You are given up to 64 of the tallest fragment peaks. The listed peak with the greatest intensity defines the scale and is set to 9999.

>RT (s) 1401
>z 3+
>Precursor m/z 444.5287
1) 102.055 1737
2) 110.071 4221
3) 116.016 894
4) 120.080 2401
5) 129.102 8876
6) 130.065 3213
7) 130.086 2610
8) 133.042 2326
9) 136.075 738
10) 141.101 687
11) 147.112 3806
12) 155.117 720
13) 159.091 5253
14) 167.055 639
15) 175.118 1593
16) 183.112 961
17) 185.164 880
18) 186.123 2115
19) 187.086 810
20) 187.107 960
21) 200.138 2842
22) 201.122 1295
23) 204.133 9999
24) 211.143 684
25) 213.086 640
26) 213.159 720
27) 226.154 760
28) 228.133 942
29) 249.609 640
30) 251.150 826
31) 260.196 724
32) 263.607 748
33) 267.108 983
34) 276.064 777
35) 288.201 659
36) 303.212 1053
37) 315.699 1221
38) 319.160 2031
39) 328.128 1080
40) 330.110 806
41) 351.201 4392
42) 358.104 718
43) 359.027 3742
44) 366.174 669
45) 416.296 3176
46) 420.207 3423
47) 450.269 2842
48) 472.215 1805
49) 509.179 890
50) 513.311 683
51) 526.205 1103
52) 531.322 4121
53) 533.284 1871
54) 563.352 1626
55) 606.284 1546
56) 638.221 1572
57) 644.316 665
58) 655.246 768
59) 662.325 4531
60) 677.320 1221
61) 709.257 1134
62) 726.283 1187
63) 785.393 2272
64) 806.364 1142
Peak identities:
ion	m/z
y(2)	204.133
y(1)-H2O	129.102
W immonium	159.091
H immonium	110.071
y(1)	147.112
y(4)	420.207
y(1)-NH3	130.086
a(1)	133.042
y(2)-H2O	186.123
y(3)	319.160
y(8)^2	472.215
E immonium	102.055
y(5)	606.284
y(6)	677.320
b(6)	726.283
y(7)	806.364
b(4)	526.205
b(5)^2	328.128
y(2)-NH3	187.107
b(2)	276.064
b(5)	655.246
b(4)^2	263.607
internal-DIH	366.174
Best match: C(cam)DIHEAWTDGK
Match probability: 0.99
Chemical formula: C56H82N16O20S
Intensity explained: 49%
Cleavages seen: 9 of 10
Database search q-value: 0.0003
Protein match: Alpha-actinin-1-like (LOC116297027, A0A6P8HXB0)
Location: 398-408

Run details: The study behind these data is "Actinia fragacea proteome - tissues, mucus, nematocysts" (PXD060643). Organism: Actinia fragacea. The sample: extract: SDT buffer protein extract, trypsin digest. The peptides come from proteins digested with trypsin. Instrument used: Q Exactive HF.